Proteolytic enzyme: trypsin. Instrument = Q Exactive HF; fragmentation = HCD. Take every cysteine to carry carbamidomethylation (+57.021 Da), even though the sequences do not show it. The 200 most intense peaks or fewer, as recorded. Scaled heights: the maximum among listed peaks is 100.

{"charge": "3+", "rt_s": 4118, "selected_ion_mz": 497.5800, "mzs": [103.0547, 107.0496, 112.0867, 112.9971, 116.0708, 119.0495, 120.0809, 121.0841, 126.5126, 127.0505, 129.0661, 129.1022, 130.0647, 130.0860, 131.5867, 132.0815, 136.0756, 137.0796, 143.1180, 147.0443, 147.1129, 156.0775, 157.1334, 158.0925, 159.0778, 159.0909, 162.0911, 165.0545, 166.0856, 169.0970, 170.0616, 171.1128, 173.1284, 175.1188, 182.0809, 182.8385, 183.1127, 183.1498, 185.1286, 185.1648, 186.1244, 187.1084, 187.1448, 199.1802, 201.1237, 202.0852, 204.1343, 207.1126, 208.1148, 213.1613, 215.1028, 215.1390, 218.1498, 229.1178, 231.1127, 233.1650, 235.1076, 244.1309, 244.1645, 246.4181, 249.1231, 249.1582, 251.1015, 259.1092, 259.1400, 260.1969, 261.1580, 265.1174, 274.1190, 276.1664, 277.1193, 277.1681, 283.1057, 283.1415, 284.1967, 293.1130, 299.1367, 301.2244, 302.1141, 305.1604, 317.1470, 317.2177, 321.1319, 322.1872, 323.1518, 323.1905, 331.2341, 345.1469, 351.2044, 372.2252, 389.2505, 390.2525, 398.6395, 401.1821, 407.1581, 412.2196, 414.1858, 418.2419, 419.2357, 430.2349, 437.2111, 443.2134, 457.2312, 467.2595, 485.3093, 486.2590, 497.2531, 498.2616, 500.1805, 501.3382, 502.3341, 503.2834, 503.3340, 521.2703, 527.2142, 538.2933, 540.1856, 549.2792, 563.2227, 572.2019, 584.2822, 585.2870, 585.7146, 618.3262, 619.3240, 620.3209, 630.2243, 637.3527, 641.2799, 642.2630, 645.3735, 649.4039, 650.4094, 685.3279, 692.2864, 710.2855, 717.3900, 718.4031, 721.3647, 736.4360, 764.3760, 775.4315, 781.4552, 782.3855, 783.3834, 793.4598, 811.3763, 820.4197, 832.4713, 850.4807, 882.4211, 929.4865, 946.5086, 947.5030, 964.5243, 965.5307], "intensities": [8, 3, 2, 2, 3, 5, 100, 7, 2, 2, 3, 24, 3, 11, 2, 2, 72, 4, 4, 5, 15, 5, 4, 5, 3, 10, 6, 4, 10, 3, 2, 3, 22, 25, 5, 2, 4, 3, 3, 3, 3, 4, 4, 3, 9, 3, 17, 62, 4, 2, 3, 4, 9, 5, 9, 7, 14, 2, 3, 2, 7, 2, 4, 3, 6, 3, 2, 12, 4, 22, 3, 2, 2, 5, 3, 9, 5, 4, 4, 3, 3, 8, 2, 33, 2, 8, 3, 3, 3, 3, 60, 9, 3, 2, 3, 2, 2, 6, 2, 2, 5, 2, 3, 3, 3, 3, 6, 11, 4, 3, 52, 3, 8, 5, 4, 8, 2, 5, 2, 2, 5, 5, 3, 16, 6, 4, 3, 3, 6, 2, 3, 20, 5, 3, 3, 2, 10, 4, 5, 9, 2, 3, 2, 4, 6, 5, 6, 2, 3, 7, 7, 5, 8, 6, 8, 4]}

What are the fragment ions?
112.0867 -> R-NH3 immonium | 120.0809 -> F immonium | 121.0841 -> F immonium isotope | 136.0756 -> Y immonium | 137.0796 -> Y immonium isotope | 158.0925 -> y1-NH3 | 175.1188 -> y1 | 186.1244 -> y3-H2O²⁺ | 187.1448 -> int. LT-CO | 207.1126 -> a2 | 208.1148 -> a2 isotope | 215.1390 -> int. LT | 233.1650 -> int. FL-CO | 235.1076 -> b2 | 259.1400 -> y2-NH3 | 261.1580 -> int. FL | 265.1174 -> int. YE-CO | 276.1664 -> y2 | 277.1681 -> y2 isotope | 293.1130 -> int. YE | 372.2252 -> y3-NH3 | 389.2505 -> y3 | 390.2525 -> y3 isotope | 407.1581 -> int. YEN | 485.3093 -> y4-NH3 | 502.3341 -> y4 | 503.3340 -> y4 isotope | 527.2142 -> b4 | 649.4039 -> y5 | 650.4094 -> y5 isotope | 736.4360 -> y6 | 793.4598 -> y7 | 832.4713 -> y8-H2O | 850.4807 -> y8 | 946.5086 -> y9-H2O | 964.5243 -> y9 | 965.5307 -> y9 isotope

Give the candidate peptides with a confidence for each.
  SFYENGGSFLLTR | 0.99

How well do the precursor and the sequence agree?
The m/z should be 497.5807 in theory, so the error is -1.3 ppm.